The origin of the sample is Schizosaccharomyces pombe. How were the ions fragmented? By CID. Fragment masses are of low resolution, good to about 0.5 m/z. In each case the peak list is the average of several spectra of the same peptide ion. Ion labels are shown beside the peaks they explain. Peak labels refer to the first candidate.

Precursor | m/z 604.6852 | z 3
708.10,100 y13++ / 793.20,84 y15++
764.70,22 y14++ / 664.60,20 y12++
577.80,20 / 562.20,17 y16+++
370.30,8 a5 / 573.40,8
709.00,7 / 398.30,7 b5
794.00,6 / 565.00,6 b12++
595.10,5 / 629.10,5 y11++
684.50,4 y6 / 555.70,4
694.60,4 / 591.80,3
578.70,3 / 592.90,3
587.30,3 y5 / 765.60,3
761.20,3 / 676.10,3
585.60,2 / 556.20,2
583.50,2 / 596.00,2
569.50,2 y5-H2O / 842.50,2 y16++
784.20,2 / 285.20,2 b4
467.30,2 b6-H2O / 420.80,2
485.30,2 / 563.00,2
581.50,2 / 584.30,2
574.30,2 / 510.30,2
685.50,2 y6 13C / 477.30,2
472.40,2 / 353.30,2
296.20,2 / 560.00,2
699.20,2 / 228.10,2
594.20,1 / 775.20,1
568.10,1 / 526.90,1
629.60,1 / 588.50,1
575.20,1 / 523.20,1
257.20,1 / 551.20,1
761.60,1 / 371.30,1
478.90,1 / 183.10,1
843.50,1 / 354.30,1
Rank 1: AGVGISAM(+15.99)GVLRPDLIVK
Confidence: 0.99
Mods: oxidation on M8 | Monoisotopic mass: 1811.0339 Da | Intensity explained: 69% | Protein: V-type proton ATPase subunit c (vma3, P50515) | Organism: Schizosaccharomyces pombe | Order not fixed by the main ion series: A1-G2, M8-R12, D14-K18